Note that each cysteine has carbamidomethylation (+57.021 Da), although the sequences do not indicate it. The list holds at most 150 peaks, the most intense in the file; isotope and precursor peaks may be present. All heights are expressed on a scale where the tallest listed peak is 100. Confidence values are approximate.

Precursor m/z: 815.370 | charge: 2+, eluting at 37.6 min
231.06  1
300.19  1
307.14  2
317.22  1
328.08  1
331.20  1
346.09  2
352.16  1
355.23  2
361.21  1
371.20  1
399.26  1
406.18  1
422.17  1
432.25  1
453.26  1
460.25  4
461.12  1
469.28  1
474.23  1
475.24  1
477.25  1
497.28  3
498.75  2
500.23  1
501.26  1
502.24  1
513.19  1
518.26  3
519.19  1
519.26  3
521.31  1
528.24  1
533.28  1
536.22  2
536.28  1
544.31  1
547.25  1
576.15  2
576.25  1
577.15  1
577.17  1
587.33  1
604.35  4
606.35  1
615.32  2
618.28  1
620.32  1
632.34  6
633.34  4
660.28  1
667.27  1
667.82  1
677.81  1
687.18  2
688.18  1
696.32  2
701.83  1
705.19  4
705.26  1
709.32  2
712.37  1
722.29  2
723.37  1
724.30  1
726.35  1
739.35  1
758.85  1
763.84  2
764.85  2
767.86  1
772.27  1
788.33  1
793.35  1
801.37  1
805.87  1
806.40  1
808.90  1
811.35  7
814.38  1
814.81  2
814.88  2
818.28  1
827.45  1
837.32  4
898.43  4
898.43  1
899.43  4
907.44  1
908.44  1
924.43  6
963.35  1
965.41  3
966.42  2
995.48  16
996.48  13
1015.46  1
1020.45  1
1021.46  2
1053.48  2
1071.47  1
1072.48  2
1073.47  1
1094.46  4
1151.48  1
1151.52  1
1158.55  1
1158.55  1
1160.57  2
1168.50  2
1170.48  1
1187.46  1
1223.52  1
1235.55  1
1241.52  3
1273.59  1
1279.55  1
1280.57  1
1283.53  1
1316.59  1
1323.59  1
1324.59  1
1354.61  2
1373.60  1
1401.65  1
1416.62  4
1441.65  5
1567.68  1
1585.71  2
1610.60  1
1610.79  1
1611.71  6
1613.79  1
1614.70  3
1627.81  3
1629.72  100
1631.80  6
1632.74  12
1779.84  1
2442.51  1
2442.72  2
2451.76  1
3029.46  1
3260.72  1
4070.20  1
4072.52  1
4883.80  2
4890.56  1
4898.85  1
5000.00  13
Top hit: TSSLFEKDWNDCK
Match confidence: strong
Mods: only the fixed ones
Calculated monoisotopic mass: 1628.7141 Da
Matched intensity: 37%
Bonds covered: 10 of 12
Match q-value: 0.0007
Identified fragments: precursor 1629.72, y11 1441.65, y6 837.32, y8 1094.46, b5-H2O 518.26, y7 965.41, y9 1241.52, y2 307.14, y5 722.29, y4 536.22, y7 M+1 966.42, y10 1354.61, y9-H2O 1223.52, b4-H2O 371.20, y10^2 677.81, b11 1323.59, y5-NH3 705.26, b5 536.28, y4-NH3 519.19, y3 422.17

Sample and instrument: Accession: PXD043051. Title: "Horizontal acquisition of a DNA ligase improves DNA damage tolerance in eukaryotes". Organism(s): Adineta vaga. Conditions of this sample: material: whole animal soluble protein extract. enzyme=trypsin. Recorded on timsTOF Pro.